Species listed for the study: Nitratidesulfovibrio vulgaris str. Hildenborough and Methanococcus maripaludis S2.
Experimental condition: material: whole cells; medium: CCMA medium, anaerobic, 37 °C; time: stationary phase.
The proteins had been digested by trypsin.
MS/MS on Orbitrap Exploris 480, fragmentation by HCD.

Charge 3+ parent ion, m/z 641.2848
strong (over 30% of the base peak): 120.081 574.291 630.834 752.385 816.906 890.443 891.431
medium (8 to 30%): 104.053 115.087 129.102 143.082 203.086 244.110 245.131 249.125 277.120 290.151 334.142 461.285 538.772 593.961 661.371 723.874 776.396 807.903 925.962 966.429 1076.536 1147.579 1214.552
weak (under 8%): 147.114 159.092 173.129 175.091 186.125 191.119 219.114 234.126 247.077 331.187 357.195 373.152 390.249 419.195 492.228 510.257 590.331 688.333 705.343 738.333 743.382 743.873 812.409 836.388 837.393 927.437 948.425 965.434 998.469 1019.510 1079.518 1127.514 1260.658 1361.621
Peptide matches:
* MDTVNFSEADYNEMKK (near certain)
Modifications: none
Elemental formula: C81H124N20O30S2
Monoisotopic mass: 1920.8234 Da
Intensity explained: 17%
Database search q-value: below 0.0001
From protein: Elongation factor 1-alpha (tuf, Q6LXI1)
Position in protein: 151-166
Observed mass: 1920.833 Da
Order taken from the database: M1-D2, T3-V4, Y11-K15
Peak labels:
mz,ion
120.081,imm F
104.053,imm M
129.102,y1-H2O+
1214.552,y10+
247.077,b2+
998.469,y8+
927.437,y7+
738.333,y12++
147.114,y1+
1127.514,y9+
812.409,y6+
1361.621,y11+
Probable co-eluting peptide: AAFEGWLAGKDDAEASRK, 3+, precursor 641.32. Ions: b2+ 143.082, b3+ 290.151, y3+ 390.249, b4+ 419.195, y4+ 461.285, y5+ 590.331, y6+ 661.371, y7+ 776.396, y8+ 891.431, y11+ 1147.579